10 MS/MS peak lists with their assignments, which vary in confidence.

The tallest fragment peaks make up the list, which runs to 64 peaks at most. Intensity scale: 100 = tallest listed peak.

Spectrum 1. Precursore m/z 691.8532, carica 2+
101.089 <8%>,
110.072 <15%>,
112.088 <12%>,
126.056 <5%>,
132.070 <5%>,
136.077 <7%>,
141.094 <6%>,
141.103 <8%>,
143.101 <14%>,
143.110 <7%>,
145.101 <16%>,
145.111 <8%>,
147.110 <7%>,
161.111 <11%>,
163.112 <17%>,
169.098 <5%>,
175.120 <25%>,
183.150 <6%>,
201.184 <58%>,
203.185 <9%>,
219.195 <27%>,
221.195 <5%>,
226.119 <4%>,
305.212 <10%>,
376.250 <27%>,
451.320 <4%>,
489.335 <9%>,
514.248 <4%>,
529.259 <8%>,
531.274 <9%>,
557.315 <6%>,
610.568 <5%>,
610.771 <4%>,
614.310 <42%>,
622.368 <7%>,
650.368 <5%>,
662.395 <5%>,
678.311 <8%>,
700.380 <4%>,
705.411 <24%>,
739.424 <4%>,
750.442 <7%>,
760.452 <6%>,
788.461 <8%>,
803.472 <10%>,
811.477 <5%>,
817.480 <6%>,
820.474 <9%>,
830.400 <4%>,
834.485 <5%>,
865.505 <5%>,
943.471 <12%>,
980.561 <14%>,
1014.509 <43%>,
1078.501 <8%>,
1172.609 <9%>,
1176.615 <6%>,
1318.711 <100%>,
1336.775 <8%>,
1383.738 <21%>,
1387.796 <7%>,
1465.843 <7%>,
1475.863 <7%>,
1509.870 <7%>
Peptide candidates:
1. [iTRAQ8plex]-ALTDM[Oxidation]PQMR | 0.75
2. anything else | 0.25
What each peak is: 614.310 -> y5-CH4SO, 376.250 -> b1, 175.120 -> y1, 705.411 -> b4, 943.471 -> y8-CH4SO, 112.088 -> Imm-R-NH3, 305.212 -> whole tag, 489.335 -> b2, 531.274 -> y4, 678.311 -> y5, 514.248 -> y4-NH3

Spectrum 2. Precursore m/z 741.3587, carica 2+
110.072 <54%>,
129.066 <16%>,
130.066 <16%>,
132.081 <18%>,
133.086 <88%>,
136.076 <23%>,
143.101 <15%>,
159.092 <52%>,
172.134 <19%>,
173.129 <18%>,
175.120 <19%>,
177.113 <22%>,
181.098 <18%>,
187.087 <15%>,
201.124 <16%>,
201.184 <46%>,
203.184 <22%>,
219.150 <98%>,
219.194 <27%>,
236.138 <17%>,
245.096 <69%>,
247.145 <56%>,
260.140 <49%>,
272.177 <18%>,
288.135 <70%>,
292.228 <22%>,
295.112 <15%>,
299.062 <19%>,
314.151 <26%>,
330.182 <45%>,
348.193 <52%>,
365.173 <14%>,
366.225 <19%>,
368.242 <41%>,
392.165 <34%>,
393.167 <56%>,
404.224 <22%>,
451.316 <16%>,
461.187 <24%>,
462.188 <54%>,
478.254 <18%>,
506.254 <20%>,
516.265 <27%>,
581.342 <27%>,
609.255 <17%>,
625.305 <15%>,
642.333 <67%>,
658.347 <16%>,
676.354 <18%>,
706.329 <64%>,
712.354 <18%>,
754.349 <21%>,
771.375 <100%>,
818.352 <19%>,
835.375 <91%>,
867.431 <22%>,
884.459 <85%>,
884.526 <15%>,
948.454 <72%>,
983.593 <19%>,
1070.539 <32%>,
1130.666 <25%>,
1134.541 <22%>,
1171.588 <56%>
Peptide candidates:
1. FVTWIEGVM[Oxidation]RNN | 0.85
2. anything else | 0.15
What each peak is: 771.375 -> y7-CH4SO, 219.150 -> a2, 835.375 -> y7, 884.459 -> y8-CH4SO, 948.454 -> y8, 642.333 -> y6-CH4SO, 706.329 -> y6, 1171.588 -> y10-CH4SO, 247.145 -> b2, 159.092 -> Imm-W, 348.193 -> b3, 330.182 -> b3-H2O, 1070.539 -> y9-CH4SO, 516.265 -> b4-H2O, 1134.541 -> y9, 818.352 -> y7-NH3

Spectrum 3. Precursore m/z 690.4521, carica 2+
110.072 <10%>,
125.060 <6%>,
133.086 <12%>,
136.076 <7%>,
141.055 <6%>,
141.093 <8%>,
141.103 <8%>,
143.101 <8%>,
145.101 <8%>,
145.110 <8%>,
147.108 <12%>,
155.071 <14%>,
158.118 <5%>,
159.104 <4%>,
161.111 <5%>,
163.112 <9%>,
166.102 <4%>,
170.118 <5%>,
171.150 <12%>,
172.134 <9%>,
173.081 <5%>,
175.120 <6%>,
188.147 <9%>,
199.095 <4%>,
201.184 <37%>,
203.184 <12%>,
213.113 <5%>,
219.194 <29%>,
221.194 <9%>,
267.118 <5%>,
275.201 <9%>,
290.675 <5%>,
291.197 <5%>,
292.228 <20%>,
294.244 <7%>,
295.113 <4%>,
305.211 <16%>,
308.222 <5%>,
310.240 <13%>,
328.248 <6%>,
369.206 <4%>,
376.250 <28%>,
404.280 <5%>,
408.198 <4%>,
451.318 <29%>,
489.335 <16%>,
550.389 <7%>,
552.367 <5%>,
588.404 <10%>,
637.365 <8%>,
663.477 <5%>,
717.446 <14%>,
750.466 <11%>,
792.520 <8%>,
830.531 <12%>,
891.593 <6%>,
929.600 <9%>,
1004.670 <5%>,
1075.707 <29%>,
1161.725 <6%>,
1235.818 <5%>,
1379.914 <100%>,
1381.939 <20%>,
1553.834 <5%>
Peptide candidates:
1. [iTRAQ8plex]-ALVELVK[iTRAQ8plex] | 0.99
What each peak is: 1379.914 -> precursor, 451.318 -> y1, 376.250 -> b1, 489.335 -> b2, 305.211 -> whole tag, 717.446 -> b4, 830.531 -> b5, 588.404 -> b3, 929.600 -> b6, 792.520 -> y4, 550.389 -> y2, 891.593 -> y5, 1004.670 -> y6, 663.477 -> y3

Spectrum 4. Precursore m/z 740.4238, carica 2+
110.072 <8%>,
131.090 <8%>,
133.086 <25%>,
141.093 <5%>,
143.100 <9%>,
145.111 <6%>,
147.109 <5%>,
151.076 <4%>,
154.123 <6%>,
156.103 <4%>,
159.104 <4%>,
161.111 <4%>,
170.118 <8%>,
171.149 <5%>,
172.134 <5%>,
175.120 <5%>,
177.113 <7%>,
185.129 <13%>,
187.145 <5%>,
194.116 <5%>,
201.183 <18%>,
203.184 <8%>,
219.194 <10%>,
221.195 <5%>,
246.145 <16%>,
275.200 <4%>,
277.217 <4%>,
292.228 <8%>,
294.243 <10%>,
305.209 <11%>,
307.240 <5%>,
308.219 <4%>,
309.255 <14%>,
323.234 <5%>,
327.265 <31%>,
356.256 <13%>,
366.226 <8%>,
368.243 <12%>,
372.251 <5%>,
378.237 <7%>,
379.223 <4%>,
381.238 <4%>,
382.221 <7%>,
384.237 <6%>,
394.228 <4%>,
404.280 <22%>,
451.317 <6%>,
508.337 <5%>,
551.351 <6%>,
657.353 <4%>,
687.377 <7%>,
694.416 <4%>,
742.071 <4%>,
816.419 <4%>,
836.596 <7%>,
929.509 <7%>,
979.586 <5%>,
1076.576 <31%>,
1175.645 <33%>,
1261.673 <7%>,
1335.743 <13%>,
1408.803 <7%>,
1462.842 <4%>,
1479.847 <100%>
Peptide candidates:
1. [iTRAQ8plex]-VFLENVIRDA | 0.70
2. anything else | 0.30
What each peak is: 1479.847 -> precursor, 1076.576 -> y9, 404.280 -> b1, 687.377 -> y6, 929.509 -> y8, 551.351 -> b2, 816.419 -> y7

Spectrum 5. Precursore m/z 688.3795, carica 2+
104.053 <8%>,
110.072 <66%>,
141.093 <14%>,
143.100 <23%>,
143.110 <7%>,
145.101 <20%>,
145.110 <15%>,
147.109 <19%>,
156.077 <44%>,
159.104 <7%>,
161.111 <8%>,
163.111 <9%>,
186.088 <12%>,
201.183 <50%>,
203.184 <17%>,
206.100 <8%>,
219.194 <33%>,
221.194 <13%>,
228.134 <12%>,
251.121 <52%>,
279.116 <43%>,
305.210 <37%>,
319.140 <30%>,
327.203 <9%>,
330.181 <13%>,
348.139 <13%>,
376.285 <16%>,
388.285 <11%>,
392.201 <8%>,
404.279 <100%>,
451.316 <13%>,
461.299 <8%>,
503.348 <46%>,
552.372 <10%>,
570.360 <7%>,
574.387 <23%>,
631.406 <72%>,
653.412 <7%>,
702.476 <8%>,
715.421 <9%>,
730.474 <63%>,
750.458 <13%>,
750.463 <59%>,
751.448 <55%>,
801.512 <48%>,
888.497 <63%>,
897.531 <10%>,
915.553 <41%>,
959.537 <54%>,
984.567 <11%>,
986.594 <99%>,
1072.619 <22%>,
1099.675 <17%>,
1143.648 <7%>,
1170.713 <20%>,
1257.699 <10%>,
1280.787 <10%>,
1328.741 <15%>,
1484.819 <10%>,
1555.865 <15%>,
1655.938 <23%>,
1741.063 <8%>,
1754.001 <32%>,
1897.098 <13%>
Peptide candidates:
1. MFLSFPTTK[iTRAQ8plex] | 0.90
What each peak is: 750.463 -> y4, 251.121 -> a2, 279.116 -> b2, 305.210 -> whole tag, 451.316 -> y1, 984.567 -> y6, 897.531 -> y5, 552.372 -> y2, 104.053 -> Imm-M, 392.201 -> b3, 653.412 -> y3

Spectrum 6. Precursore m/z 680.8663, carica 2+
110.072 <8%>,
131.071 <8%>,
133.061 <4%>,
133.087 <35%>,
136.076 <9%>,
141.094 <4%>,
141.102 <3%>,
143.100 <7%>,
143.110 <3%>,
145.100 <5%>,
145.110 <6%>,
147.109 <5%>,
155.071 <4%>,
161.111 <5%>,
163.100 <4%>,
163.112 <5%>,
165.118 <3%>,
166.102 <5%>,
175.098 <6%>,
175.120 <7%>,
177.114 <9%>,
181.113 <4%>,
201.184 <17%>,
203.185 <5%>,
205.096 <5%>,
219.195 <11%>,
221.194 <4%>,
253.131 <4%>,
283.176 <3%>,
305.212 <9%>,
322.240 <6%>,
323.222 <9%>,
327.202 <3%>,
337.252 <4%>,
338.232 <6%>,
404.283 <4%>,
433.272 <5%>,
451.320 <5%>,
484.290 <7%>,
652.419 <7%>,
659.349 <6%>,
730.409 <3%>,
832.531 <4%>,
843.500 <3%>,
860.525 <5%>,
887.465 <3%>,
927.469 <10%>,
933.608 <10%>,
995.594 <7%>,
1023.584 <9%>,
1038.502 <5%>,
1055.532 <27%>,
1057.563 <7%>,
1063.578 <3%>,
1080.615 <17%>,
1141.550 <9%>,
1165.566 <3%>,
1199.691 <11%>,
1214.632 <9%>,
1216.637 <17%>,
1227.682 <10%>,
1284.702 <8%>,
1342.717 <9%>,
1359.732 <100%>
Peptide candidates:
1. [iTRAQ8plex]-QGRTLYGFGG picked at isotope +1 | 0.99
What each peak is: 1359.732 -> precursor, 1080.615 -> b7, 1199.691 -> a8, 1227.682 -> b8, 927.469 -> y9, 1023.584 -> b6, 305.212 -> whole tag, 136.076 -> Imm-Y, 1284.702 -> b9, 995.594 -> a6, 433.272 -> b1, 860.525 -> b5, 832.531 -> a5, 133.061 -> y2, 843.500 -> b5-NH3, 1063.578 -> b7-NH3, 730.409 -> b4-NH3

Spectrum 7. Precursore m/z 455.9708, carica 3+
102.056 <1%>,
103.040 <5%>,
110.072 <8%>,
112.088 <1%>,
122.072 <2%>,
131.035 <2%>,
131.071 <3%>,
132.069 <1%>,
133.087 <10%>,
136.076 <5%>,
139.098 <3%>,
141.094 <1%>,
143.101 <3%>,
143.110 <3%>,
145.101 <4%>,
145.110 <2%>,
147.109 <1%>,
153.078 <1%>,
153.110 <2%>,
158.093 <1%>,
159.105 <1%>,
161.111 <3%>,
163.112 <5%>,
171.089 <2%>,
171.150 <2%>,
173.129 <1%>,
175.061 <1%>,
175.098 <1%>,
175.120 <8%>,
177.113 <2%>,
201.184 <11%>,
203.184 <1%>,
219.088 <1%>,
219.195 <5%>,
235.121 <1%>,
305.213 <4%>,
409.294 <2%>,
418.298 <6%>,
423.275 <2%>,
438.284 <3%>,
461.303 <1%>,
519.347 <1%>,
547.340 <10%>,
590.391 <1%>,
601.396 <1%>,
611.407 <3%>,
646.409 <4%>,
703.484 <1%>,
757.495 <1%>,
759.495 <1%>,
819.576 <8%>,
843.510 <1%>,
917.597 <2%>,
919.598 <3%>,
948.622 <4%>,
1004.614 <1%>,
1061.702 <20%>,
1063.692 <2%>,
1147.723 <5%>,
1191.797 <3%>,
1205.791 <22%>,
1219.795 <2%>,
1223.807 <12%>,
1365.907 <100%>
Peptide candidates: unassigned

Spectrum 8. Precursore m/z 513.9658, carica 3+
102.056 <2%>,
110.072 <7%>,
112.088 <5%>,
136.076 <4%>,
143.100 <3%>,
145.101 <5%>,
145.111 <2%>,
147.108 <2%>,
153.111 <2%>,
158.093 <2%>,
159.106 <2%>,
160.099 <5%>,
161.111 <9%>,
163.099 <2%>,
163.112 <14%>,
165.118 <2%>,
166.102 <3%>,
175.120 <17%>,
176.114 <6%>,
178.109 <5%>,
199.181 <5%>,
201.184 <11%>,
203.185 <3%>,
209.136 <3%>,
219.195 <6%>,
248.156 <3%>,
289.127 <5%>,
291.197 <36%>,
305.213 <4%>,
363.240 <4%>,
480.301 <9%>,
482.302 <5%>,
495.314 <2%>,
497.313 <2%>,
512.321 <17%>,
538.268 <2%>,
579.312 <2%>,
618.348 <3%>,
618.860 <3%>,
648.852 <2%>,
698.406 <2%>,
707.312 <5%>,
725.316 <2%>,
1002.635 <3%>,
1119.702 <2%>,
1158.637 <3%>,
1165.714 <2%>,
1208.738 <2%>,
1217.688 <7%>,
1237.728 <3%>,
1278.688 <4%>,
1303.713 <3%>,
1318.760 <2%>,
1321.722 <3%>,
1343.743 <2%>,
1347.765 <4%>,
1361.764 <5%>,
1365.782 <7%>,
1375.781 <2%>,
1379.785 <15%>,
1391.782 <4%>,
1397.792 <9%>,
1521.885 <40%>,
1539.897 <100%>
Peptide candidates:
1. LLRK[iTRAQ8plex]GNYSER | 0.60
2. anything else | 0.40
What each peak is: 175.120 -> y1, 1365.782 -> b9, 707.312 -> y6-H2O, 199.181 -> a2, 112.088 -> Imm-R-NH3, 136.076 -> Imm-Y, 305.213 -> whole tag, 1347.765 -> b9-H2O, 618.860 -> b8^2, 158.093 -> y1-NH3, 648.852 -> y8-NH3^2, 102.056 -> Imm-E, 725.316 -> y6, 579.312 -> y7^2

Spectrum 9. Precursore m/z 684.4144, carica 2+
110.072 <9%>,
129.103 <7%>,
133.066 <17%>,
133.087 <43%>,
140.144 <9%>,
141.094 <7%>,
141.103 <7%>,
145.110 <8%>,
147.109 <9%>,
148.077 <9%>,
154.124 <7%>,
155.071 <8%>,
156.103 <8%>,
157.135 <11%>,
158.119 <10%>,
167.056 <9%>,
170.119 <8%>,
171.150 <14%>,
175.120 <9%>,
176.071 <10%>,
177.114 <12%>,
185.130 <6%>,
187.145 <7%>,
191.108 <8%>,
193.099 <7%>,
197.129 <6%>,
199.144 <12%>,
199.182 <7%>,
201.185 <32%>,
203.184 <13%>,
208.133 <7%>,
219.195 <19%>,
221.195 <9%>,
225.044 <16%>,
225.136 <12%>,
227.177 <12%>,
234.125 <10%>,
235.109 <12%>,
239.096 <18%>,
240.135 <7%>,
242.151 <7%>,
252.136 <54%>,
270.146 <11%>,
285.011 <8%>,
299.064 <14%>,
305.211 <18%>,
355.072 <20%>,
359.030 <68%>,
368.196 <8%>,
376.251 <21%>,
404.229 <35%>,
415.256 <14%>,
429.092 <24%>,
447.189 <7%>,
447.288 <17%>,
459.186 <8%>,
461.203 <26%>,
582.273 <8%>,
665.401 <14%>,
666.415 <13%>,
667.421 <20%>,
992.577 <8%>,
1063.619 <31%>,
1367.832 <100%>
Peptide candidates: not identified

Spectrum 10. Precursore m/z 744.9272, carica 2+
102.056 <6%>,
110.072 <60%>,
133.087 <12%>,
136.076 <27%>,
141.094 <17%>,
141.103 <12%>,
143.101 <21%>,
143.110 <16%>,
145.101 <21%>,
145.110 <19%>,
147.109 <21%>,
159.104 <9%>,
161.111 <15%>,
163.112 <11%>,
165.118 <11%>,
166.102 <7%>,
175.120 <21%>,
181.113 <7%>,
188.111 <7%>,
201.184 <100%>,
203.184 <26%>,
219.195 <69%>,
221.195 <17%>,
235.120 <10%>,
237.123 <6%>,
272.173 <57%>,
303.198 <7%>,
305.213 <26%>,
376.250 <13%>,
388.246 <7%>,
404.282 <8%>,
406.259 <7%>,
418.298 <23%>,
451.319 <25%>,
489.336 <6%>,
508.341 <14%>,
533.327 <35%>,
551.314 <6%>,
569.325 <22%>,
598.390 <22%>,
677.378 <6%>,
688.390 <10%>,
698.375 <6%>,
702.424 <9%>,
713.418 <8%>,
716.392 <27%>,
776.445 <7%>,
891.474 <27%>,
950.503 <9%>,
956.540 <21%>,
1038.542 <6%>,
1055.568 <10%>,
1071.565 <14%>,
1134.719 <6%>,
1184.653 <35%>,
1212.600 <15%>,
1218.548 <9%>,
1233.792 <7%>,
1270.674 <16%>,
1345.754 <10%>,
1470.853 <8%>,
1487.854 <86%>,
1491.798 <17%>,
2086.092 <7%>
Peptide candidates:
1. [iTRAQ8plex]-LDGSVDFK[iTRAQ8plex] | 0.99
What each peak is: 533.327 -> b2, 891.474 -> b6, 305.213 -> whole tag, 451.319 -> y1, 418.298 -> b1, 598.390 -> y2, 956.540 -> y6, 1071.565 -> y7, 713.418 -> y3, 776.445 -> b5, 677.378 -> b4, 1038.542 -> b7

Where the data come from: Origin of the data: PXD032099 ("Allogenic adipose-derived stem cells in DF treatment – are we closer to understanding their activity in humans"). The analysed material came from Homo sapiens. Enzyme: trypsin. MS/MS acquired on Q Exactive. Where isotope peaks gave a fragment's charge, it was converted to its singly charged m/z.